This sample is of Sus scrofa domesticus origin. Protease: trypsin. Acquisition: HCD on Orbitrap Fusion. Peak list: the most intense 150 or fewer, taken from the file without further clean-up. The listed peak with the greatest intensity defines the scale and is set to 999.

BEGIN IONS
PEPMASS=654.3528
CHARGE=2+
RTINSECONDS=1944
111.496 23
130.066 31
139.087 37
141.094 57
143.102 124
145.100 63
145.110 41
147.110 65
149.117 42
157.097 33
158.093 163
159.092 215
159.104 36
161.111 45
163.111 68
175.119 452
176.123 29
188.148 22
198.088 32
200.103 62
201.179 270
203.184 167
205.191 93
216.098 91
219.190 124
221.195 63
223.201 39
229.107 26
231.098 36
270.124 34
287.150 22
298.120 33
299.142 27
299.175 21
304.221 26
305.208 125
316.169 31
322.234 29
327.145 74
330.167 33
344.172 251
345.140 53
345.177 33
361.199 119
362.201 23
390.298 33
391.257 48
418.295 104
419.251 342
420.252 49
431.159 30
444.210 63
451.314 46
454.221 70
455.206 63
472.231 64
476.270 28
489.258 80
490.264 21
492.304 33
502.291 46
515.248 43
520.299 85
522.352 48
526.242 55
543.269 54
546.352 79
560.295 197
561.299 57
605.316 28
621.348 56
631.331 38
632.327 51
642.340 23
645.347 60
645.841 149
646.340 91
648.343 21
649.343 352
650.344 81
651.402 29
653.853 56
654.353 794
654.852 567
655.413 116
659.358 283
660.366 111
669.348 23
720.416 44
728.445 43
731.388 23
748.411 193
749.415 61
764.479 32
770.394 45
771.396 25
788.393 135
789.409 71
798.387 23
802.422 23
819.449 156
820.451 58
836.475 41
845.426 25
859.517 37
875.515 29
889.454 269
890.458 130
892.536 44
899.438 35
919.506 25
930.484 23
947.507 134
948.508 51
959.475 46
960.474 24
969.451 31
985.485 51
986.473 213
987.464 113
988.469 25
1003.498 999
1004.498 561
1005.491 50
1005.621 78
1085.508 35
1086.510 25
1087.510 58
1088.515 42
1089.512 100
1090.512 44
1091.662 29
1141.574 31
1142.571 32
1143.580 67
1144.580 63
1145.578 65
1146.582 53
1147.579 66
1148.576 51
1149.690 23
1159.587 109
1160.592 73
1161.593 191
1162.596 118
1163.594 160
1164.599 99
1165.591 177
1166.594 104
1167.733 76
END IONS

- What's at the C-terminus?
  It is arginine (R).

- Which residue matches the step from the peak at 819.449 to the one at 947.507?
  Subtraction gives 128.058, which matches the residue mass of glutamine (Q) (128.059).

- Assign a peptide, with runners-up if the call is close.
  [iTRAQ8plex]-NTEVAQWR
Chance of being right: 99%
Also possible: -

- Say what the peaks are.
  y1-NH3 at 158.093; imm W at 159.092; y1 at 175.119; y1 M+1 at 176.123; internal-AQ at 200.103; internal-TE at 231.098; internal-TEV at 330.167; y2-NH3 at 344.172; y2-NH3 M+1 at 345.177; y2 at 361.199; y2 M+1 at 362.201; a1 at 391.257; b1 at 419.251; b1 M+1 at 420.252; y3-NH3 at 472.231; y3 at 489.258; y3 M+1 at 490.264; a2 at 492.304; b2-H2O at 502.291; b2 at 520.299; y4-NH3 at 543.269; y4 at 560.295; y4 M+1 at 561.299; a3 at 621.348; b3-H2O at 631.331; b3-NH3 at 632.327; y5-NH3 at 642.340; precursor-H2O^2 at 645.347; precursor-NH3^2 at 645.841; precursor-NH3^2 M+1 at 646.340; b3 at 649.343; b3 M+1 at 650.344; precursor^2 at 654.353; precursor^2 M+1 at 654.852; y5 at 659.358; y5 M+1 at 660.366; a4 at 720.416; b4-NH3 at 731.388; b4 at 748.411; b4 M+1 at 749.415; y6-H2O at 770.394; y6-H2O M+1 at 771.396; y6 at 788.393; b5-NH3 at 802.422; b5 at 819.449; b5 M+1 at 820.451; y7 at 889.454; y7 M+1 at 890.458; a6 at 919.506; b6-NH3 at 930.484; b6 at 947.507; b6 M+1 at 948.508

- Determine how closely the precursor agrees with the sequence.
  theoretical_mz=654.3541; error=-2.0 ppm.